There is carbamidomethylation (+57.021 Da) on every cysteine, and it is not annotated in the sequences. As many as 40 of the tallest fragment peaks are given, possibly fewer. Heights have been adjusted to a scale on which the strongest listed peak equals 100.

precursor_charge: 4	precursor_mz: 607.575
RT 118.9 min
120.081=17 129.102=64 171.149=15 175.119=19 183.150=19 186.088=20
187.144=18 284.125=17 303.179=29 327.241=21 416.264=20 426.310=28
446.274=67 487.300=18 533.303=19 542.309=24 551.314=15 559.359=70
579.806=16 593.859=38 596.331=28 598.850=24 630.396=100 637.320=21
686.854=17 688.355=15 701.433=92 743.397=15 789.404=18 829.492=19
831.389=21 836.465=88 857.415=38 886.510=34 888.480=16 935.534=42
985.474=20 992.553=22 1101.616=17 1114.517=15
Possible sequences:
* KVVVTKDETTIVEGAGDT(-h2o)DAIAGR, probability 20%
* KVVVTKDETTIVEGAGDTD(-h2o)AIAGR, probability 10%
* KVVVTKDETTIVEGAGD(-h2o)TDAIAGR, probability 10%
* anything else, probability 60%
These differ only in where the modification sits.
Fragment annotation, assuming the first: {"y1": 175.119, "y3": 303.179, "y4": 416.264, "y5": 487.300, "y9": 857.415, "y11": 985.474, "y12": 1114.517, "b3": 327.241, "b4": 426.310, "b10": 1101.616, "b10^2+": 551.314, "b10-18^2+": 542.309, "b11-18^2+": 598.850, "GAG internal": 186.088}

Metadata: The biological material was derived from Mycobacterium tuberculosis H37Rv. The sample was digested using trypsin. MS/MS acquired on Orbitrap Eclipse.